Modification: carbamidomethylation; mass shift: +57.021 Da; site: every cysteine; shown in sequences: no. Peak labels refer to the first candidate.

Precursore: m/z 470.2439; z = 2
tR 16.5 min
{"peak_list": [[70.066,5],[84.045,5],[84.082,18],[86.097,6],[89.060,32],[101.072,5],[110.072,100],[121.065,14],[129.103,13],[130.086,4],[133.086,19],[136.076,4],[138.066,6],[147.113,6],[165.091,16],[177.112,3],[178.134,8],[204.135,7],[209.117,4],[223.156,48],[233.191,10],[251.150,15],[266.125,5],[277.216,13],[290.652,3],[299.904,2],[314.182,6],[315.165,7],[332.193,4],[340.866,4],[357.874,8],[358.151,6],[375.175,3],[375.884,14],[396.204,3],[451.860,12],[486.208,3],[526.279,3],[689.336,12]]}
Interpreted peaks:
  84.045 immonium Q-NH3
  84.082 immonium K-NH3
  86.097 immonium L/I
  101.072 immonium Q
  110.072 immonium H
  129.103 y1-H2O
  130.086 y1-NH3
  136.076 immonium Y
  147.113 y1
  204.135 y2
  223.156 a2
  251.150 b2
  266.125 internal-HQ
  314.182 y3-H2O
  315.165 y3-NH3
  332.193 y3
  358.151 internal-YGH
  396.204 b3-H2O
  486.208 internal-YGHQ
  526.279 y5
  689.336 y6
Best candidate: HIYGHQGK (0.99)
PTMs: none; Chemical formula: C42H62N14O11; Error: +1.1 ppm; Matched intensity: 62%; Backbone bonds with an ion: 5 of 7; Precursor neutral mass: 938.473 Da

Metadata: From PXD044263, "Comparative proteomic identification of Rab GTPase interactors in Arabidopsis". The sample was prepared from Arabidopsis thaliana. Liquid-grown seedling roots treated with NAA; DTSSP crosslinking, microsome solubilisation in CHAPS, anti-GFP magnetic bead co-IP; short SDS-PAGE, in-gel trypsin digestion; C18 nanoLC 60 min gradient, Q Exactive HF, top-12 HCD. The sample: strain: Col-0; material: roots; treatment: naphthyl acetic acid; dose: 5 µM; time: 3 days after treatment (17 days growth); medium: 0.3x Murashige and Skoog, 1% sucrose, liquid; extract: anti-GFP co-immunoprecipitation of crosslinked microsomes. The sample was digested using trypsin.